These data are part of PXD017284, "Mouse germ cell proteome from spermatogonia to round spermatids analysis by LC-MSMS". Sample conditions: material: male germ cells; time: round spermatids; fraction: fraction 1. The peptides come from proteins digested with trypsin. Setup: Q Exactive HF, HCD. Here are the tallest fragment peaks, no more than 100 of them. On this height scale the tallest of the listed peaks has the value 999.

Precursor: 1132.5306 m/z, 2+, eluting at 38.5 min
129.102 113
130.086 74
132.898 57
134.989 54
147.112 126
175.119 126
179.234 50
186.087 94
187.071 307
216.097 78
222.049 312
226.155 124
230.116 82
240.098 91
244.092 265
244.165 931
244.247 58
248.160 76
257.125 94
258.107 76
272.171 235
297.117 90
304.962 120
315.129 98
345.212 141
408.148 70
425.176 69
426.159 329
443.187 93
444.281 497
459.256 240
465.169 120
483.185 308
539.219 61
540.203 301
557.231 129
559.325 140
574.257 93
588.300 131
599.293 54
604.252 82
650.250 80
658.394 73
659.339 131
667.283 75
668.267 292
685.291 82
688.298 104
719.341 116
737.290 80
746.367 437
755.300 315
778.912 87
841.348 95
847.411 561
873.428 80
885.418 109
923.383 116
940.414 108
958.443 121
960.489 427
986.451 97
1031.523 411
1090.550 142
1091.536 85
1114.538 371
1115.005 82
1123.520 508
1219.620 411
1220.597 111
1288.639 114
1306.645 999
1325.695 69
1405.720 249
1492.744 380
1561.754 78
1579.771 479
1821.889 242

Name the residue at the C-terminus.
Lysine [K].

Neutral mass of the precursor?
With 1.00728 as the proton mass, (m/z − 1.00728) × 2 = 2263.047 Da.

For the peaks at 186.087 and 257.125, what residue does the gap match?
The gap equals 71.038 and corresponds to alanine (A), which has a residue mass of 71.037.

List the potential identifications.
QGAGEGGQSSVSSTALTSAENTPK
Confidence: 0.99
Other contenders: none close

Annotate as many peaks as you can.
{"1306.645": "y(13)", "244.165": "y(2)", "847.411": "y(8)", "1123.520": "parent-H2O²⁺", "1579.771": "y(16)", "746.367": "y(7)", "960.489": "y(9)", "1031.523": "y(10)", "1219.620": "y(12)", "1492.744": "y(15)", "426.159": "b(5)-NH3", "755.300": "b(9)-NH3", "483.185": "b(6)-NH3", "187.071": "int GE", "540.203": "b(7)-NH3", "668.267": "b(8)-NH3", "244.092": "int EN", "1405.720": "y(14)", "1821.889": "y(19)", "459.256": "y(4)", "345.212": "y(3)", "659.339": "y(6)", "588.300": "y(5)", "557.231": "b(7)", "147.112": "y(1)", "226.155": "y(2)-H2O", "1288.639": "y(13)-H2O", "129.102": "y(1)-H2O", "940.414": "b(11)-H2O", "315.129": "int AEN", "841.348": "b(10)-H2O", "186.087": "b(2)", "257.125": "b(3)", "443.187": "b(5)", "240.098": "b(3)-NH3", "297.117": "b(4)-NH3", "685.291": "b(8)", "216.097": "int QS", "1561.754": "y(16)-H2O", "258.107": "int AGE", "667.283": "b(8)-H2O", "130.086": "y(1)-NH3", "425.176": "b(5)-H2O", "539.219": "b(7)-H2O"}

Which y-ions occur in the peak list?
y1, y2, y3, y4, y5, y6, y7, y8, y9, y10, y12, y13, y14, y15, y16 and y19.

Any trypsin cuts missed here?
Missed sites: 0.

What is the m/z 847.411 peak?
The peak at m/z 847.411 comes from y(8), that is, the last 8 residues (TSAENTPK), charge 1+.